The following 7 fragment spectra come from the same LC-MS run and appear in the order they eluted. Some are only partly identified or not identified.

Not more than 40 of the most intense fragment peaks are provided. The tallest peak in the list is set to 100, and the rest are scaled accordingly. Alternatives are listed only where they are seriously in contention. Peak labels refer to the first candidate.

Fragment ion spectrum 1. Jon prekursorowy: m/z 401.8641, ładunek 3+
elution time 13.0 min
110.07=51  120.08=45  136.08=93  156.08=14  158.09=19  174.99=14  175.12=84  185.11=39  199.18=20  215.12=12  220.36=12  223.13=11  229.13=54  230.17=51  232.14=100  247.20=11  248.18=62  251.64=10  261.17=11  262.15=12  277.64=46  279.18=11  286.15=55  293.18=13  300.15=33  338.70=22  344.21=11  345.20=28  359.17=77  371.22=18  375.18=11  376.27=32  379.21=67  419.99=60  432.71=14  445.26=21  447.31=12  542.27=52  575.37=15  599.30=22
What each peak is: y1 at 175.12, y2 at 232.14, y3 at 379.21, y4 at 542.27, b1 at 344.21, y1-17 at 158.09, y2-17 at 215.12, imm(F) at 120.08, imm(Y) at 136.08, cleaved tag at 230.17
Call: (+229.16)-NM(+15.99)GNYFGR - 0.98
Modified residues: a TMT 6/10/11-plex tag on the N-terminus and oxidation on M2
Share of listed intensity explained: 40%
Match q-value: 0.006

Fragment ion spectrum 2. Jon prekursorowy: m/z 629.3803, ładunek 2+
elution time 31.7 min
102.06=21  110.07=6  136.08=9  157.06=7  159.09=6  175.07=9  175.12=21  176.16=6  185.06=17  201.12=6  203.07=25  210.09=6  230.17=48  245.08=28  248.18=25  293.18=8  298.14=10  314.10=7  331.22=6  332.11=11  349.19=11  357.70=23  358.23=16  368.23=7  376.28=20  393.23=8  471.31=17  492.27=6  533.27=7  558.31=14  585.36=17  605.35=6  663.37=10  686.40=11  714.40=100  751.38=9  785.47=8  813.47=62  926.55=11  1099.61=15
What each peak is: y1 at 175.12, b1 at 393.23, b4 at 663.37, y3-17 at 368.23, imm(Y) at 136.08, cleaved tag at 230.17
Call: (+229.16)-YAAQPLPLR - 0.90
Modified residues: a TMT 6/10/11-plex tag on the N-terminus
Share of listed intensity explained: 16%
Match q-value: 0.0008

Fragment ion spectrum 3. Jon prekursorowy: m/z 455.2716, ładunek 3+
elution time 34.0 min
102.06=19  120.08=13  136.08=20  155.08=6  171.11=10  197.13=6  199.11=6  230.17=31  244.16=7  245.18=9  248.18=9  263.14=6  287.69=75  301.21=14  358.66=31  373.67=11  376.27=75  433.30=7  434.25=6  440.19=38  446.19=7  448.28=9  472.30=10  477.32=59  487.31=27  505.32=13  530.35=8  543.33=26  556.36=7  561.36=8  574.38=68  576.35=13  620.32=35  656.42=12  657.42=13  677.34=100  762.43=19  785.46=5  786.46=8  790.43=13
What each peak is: y1 at 376.27, y2 at 477.32, y3 at 574.38, y3^2 at 287.69, b1 at 301.21, b2 at 448.28, b4 at 620.32, b5 at 677.34, b6 at 790.43, y3-18 at 556.36, a6 at 762.43, int GL at 171.11, int PT at 199.11, imm(F) at 120.08, cleaved tag at 230.17
Call: (+229.16)-AFGDGLPTK(+229.16) - 0.99
Modified residues: a TMT 6/10/11-plex tag on the N-terminus and a TMT 6/10/11-plex tag on K9
Share of listed intensity explained: 62%
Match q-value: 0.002
Likely co-fragmented peptide: (+229.16)-IEALEAEK(+229.16) [z=3] - b2 at 472.30, b3 at 543.33, y3 at 576.35, b4 at 656.42, b5 at 785.46

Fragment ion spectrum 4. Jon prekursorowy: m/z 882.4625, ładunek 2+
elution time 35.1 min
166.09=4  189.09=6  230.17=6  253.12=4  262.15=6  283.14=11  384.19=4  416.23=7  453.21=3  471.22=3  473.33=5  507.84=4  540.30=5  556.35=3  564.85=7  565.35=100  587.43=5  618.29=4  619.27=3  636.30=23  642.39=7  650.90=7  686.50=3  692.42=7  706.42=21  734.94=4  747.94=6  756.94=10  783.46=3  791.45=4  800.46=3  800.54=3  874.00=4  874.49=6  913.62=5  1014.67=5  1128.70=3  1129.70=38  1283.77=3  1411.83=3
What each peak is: y2 at 262.15, b2 at 416.23, cleaved tag at 230.17
Call: (+229.16)-ADQLAFEQGLAESR - 0.60

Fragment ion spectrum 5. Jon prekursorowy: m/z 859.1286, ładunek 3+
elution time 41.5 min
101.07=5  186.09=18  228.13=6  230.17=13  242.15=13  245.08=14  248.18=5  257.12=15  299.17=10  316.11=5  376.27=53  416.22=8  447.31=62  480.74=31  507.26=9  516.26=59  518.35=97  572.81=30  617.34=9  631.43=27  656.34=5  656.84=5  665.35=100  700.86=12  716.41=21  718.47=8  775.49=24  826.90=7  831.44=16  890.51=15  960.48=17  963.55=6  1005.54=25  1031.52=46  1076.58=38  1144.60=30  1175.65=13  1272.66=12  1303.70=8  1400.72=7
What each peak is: y1 at 376.27, y2 at 447.31, y3 at 518.35, y4 at 631.43, y5 at 718.47, y6 at 775.49, y7 at 890.51, y8 at 1005.54, y9 at 1076.58, y10 at 1175.65, y12 at 1303.70, b4 at 617.34, b5 at 716.41, b6 at 831.44, b7 at 960.48, b8 at 1031.52, b9 at 1144.60, b10 at 1272.66, b12 at 1400.72, int QG at 186.09, int GAV at 228.13, int LQ at 242.15, int DE at 245.08, int QGA at 257.12, int LQG at 299.17, int DEA at 316.11, imm(Q) at 101.07, cleaved tag at 230.17
Call: (+229.16)-AQSTVDEALQGAVADDGSIAAK(+229.16) - 0.99
Modified residues: a TMT 6/10/11-plex tag on the N-terminus and a TMT 6/10/11-plex tag on K22
Share of listed intensity explained: 69%
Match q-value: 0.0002

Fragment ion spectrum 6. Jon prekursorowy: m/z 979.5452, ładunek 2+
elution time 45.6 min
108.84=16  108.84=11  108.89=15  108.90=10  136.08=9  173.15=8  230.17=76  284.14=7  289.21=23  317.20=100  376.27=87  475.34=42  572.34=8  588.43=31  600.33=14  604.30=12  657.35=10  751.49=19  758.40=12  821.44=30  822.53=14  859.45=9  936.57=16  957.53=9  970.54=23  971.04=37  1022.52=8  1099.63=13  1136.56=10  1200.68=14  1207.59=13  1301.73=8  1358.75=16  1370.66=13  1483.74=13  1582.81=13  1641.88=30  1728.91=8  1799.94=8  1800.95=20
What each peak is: y1 at 376.27, y2 at 475.34, y3 at 588.43, y4 at 751.49, y5 at 822.53, y6 at 936.57, y7 at 1099.63, y8 at 1200.68, y9 at 1301.73, y10 at 1358.75, y12 at 1641.88, y12^2 at 821.44, b1 at 317.20, b3 at 600.33, b4 at 657.35, b5 at 758.40, b6 at 859.45, b7 at 1022.52, b8 at 1136.56, b9 at 1207.59, b10 at 1370.66, b11 at 1483.74, b12 at 1582.81, a1 at 289.21, a3 at 572.34, p-18^2 at 970.54, p-17^2 at 971.04, int PW at 284.14, imm(Y) at 136.08, cleaved tag at 230.17
Call: (+229.16)-SPWGTTYNAYLVK(+229.16) - 0.99
Modified residues: a TMT 6/10/11-plex tag on the N-terminus and a TMT 6/10/11-plex tag on K13
Share of listed intensity explained: 86%
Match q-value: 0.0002

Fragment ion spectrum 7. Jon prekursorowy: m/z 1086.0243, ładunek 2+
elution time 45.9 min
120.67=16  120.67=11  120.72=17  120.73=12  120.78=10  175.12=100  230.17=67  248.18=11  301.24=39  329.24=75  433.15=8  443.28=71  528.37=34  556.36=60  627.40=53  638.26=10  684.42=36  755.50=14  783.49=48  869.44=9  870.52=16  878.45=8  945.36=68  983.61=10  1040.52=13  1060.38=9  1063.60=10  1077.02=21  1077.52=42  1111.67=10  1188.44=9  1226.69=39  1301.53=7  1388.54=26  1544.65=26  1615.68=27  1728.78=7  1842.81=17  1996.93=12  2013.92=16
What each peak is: y1 at 175.12, y5 at 638.26, y7 at 945.36, y8 at 1060.38, y9 at 1188.44, y10 at 1301.53, y13 at 1544.65, y14 at 1615.68, y15 at 1728.78, y16 at 1842.81, b1 at 329.24, b2 at 443.28, b3 at 556.36, b4 at 627.40, b5 at 684.42, b6 at 783.49, b7 at 870.52, b8 at 983.61, b9 at 1111.67, b10 at 1226.69, b16 at 1996.93, y3-17 at 433.15, a1 at 301.24, a3 at 528.37, a6 at 755.50, p-18^2 at 1077.02, p-17^2 at 1077.52, cleaved tag at 230.17
Call: (+229.16)-VNIAGVSLQDFC(+57.02)STC(+57.02)DR - 0.99
Modified residues: a TMT 6/10/11-plex tag on the N-terminus, carbamidomethylation on C12 and carbamidomethylation on C15
Share of listed intensity explained: 86%
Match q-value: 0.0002

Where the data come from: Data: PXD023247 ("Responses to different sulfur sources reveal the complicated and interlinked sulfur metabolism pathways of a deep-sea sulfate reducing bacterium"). Species: Oceanidesulfovibrio marinus. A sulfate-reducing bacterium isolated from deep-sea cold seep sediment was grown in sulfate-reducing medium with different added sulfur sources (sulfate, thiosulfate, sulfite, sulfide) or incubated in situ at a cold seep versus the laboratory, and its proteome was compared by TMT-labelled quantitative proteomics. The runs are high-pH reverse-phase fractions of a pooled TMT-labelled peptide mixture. Cells lysed by sonication in 8 M urea; reduced, alkylated, trypsin digested; TMT labelled, pooled; high-pH reverse-phase fractionation; nanoLC-MS/MS on Q Exactive Plus, NSI positive mode, data-dependent acquisition. Digestion was done with trypsin. Fragmentation by HCD; spectra measured on Q Exactive Plus.